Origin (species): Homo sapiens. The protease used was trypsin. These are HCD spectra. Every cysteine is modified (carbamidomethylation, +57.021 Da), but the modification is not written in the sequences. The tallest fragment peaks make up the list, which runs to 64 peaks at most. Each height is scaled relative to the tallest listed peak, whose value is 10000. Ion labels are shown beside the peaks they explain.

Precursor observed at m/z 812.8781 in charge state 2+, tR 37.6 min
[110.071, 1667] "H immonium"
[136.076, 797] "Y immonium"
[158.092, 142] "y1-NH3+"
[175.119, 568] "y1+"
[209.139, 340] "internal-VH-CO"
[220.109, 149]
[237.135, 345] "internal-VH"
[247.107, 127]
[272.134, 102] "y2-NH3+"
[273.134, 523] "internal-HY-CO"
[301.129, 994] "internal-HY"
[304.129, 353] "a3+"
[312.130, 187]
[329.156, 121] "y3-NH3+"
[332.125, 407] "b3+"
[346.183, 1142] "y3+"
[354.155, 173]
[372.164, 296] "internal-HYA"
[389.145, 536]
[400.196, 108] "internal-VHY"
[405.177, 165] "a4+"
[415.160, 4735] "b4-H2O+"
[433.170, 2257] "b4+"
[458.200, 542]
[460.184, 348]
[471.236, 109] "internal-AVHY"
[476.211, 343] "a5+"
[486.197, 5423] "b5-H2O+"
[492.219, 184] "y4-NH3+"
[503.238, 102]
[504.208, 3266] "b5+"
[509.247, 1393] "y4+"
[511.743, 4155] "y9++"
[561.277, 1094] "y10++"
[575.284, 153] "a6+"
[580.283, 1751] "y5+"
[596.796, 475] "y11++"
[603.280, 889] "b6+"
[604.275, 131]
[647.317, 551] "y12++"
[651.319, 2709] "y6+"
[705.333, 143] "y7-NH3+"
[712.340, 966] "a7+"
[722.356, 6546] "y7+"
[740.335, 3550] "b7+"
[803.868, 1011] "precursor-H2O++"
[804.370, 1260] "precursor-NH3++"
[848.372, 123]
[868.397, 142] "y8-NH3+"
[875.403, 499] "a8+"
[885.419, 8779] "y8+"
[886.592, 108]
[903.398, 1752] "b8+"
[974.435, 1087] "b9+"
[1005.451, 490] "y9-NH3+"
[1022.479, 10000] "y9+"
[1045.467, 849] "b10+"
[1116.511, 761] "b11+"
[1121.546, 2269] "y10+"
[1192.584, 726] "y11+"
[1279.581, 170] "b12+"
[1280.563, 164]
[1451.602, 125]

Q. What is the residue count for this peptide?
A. The peptide is 15 residues long.

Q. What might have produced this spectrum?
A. [Gln->pyro-Glu]-QGYTAVHYAAAYGNR [99%]

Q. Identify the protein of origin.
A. Serine/threonine-protein phosphatase 6 regulatory ankyrin repeat subunit C (ANKRD52, Q8NB46), residues 549 to 563.